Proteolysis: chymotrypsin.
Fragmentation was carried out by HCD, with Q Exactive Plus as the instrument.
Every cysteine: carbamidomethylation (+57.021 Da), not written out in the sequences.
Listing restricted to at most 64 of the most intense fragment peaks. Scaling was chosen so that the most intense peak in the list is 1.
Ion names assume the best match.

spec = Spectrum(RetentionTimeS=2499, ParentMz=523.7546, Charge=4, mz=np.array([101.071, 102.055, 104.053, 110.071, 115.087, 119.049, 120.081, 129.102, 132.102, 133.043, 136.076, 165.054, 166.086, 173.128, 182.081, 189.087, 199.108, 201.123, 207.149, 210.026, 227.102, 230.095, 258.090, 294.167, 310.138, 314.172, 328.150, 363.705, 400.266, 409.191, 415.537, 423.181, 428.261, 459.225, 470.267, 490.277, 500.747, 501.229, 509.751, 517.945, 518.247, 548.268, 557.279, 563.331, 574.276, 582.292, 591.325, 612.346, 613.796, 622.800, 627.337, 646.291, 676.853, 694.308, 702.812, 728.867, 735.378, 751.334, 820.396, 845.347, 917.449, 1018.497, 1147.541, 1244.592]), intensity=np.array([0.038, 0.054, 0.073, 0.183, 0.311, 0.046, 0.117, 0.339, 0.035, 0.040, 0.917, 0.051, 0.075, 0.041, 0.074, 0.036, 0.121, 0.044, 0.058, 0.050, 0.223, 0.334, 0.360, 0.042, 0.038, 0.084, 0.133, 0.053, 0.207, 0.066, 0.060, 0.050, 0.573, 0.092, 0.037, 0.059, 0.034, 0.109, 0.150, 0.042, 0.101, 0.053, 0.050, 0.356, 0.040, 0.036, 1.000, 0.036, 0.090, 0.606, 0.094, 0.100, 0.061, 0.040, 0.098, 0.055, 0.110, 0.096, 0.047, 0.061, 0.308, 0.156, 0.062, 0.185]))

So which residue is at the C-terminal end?
It is methionine (M).

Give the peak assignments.
| m/z | ion |
|---|---|
| 101.071 | Imm-Q |
| 102.055 | Imm-E |
| 104.053 | Imm-M |
| 133.043 | Imm-C(cam) |
| 136.076 | Imm-Y |
| 173.128 | SL-CO internal |
| 199.108 | TP internal |
| 201.123 | SL internal |
| 227.102 | PE internal |
| 230.095 | PC-CO internal |
| 258.090 | PC internal |
| 310.138 | PET-H2O internal |
| 328.150 | PET internal |
| 400.266 | a4 |
| 415.537 | y10 3+ |
| 428.261 | b4 |
| 459.225 | y7 2+ |
| 500.747 | y8-H2O 2+ |
| 501.229 | y12 3+ |
| 509.751 | y8 2+ |
| 563.331 | a5 |
| 574.276 | y9 2+ |
| 591.325 | b5 |
| 613.796 | y10-H2O 2+ |
| 622.800 | y10 2+ |
| 694.308 | y11-NH3 2+ |
| 702.812 | y11 2+ |
| 751.334 | y12 2+ |
| 820.396 | y6 |
| 917.449 | y7 |
| 1018.497 | y8 |
| 1147.541 | y9 |
| 1244.592 | y10 |

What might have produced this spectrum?
1. RASLYPCPETPQERKEM: confident

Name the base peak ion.
m/z 591.325 is identified as b5, representing the first 5 residues (RASLY), charge 1+.

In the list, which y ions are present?
y6, y7, y8, y9, y10, y11 and y12.

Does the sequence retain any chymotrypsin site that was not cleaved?
The enzyme failed to cut after L4, giving a count of 1.